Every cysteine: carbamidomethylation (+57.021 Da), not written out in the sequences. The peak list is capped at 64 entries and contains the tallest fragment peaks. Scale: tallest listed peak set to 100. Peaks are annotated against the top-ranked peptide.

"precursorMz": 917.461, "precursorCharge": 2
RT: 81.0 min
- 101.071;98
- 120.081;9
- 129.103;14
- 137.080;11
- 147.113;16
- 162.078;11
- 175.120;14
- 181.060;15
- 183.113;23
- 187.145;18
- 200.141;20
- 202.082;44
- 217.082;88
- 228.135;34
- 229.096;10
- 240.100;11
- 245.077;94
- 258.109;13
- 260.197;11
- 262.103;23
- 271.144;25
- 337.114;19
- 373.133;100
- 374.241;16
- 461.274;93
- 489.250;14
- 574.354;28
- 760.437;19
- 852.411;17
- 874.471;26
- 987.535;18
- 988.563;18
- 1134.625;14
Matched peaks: {"147.113": "y1+", "260.197": "y2+", "374.241": "y3+", "461.274": "y4+", "574.354": "y5+", "760.437": "y6+", "874.471": "y7+", "1134.625": "y9+", "245.077": "b2+", "373.133": "b3+", "129.103": "y1-H2O+", "217.082": "a2+", "200.141": "internal-QV-CO", "202.082": "internal-SN", "228.135": "internal-QV", "240.100": "internal-EQ-H2O", "258.109": "internal-EQ", "101.071": "immonium Q", "120.081": "immonium F"}
Top candidate: DEQVNNFLNWISNLK
Estimated confidence: almost certain
Modifications: none
Elemental formula: C82H124N22O26
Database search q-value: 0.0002
Observed mass: 1832.907 Da

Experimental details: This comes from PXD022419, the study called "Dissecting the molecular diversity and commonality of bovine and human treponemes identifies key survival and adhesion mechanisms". The proteins had been digested by trypsin. Instrument | Q Exactive.